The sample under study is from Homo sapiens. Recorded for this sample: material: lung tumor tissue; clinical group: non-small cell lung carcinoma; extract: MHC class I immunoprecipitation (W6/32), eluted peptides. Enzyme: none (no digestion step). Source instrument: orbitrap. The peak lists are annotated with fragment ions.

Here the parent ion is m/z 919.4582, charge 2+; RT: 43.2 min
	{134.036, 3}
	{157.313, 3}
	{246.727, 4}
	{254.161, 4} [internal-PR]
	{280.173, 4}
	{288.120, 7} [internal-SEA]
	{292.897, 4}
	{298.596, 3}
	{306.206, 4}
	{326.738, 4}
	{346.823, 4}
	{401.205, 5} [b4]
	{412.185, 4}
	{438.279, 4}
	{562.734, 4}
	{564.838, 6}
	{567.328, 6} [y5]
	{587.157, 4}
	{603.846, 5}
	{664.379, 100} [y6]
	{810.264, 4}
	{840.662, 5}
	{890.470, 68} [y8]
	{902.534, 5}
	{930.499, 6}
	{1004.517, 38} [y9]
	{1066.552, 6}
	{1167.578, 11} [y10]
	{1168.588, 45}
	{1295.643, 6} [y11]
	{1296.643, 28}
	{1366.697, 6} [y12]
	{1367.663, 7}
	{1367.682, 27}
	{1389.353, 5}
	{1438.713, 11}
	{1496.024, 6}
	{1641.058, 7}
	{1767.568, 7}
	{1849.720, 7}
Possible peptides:
#1 ISEAAAQYNPEPPPPRT (prob. 0.99)
Modifications: none
Molecular formula: C81H124N22O27
Monoisotopic mass: 1836.9006 Da
Precursor mass error: +0.7 ppm
Bonds covered: 8 of 16
Organism: Homo sapiens
Precursor neutral mass: 1836.902 Da
Order not fixed by the main ion series: I1-A4, P10-E11, P13-T17